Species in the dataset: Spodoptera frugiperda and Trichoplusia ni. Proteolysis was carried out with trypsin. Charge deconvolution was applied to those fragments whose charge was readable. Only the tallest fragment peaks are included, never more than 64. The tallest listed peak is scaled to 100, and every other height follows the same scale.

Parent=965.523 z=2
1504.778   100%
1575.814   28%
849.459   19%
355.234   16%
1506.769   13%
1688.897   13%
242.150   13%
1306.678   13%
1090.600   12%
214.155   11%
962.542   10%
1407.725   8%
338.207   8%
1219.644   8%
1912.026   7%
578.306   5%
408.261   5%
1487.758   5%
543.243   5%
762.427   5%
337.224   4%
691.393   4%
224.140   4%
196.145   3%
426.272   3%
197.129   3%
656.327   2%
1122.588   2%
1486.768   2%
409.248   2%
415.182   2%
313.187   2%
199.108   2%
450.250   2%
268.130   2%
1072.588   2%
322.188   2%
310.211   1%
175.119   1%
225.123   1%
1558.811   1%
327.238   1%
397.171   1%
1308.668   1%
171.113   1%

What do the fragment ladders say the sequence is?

Converting the precursor at m/z 965.523 (2+) to neutral mass gives 1929.031 Da.

y series read C-terminus first; origin at water plus a proton (19.018):
y1 175.119: +156.101 = R
y2 322.188: +147.069 = F
y3 450.250: +128.062 = Q
y4 578.306: +128.056 = Q
y5 691.393: +113.087 = L/I
y6 762.427: +71.034 = A
y7 849.459: +87.032 = S
y8 962.542: +113.083 = L/I
y9 1090.600: +128.058 = Q
y10 1219.644: +129.044 = E
y11 1306.678: +87.034 = S
y12 1407.725: +101.047 = T
y13 1504.778: +97.053 = P
y14 1575.814: +71.036 = A
y15 1688.897: +113.083 = L/I
Interval from the last y ion to the full peptide (MH+): 241.14 = maybe L/I + Q; order not shown

b series, read from the N-terminus, beginning at a proton (1.007):
b2 242.150: +241.143 = maybe L/I + Q; order not shown
b3 355.234: +113.084 = L/I
b4 426.272: +71.038 = A

These singly charged ions give only part of the sequence: <241.143>LAPTSEQLSALQQFR. L is written for L/I.

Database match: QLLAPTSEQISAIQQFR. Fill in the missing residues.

241.143 = QL (calculated 241.143)
Its calculated mass is 1929.032 Da, and the precursor gives 1929.031.

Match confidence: firm
Peaks accounted for:
* 171.113 = PT-CO internal
* 175.119 = y1
* 199.108 = PT internal
* 214.155 = a2
* 224.140 = b2-H2O
* 225.123 = b2-NH3
* 242.150 = b2
* 313.187 = AIQ internal
* 322.188 = y2
* 327.238 = a3
* 337.224 = b3-H2O
* 338.207 = b3-NH3
* 355.234 = b3
* 408.261 = b4-H2O
* 409.248 = b4-NH3
* 415.182 = PTSE internal
* 426.272 = b4
* 450.250 = y3
* 543.243 = PTSEQ internal
* 578.306 = y4
* 656.327 = PTSEQI internal
* 691.393 = y5
* 762.427 = y6
* 849.459 = y7
* 962.542 = y8
* 1072.588 = y9-H2O
* 1090.600 = y9
* 1219.644 = y10
* 1306.678 = y11
* 1407.725 = y12
* 1486.768 = y13-H2O
* 1487.758 = y13-NH3
* 1504.778 = y13
* 1575.814 = y14
* 1688.897 = y15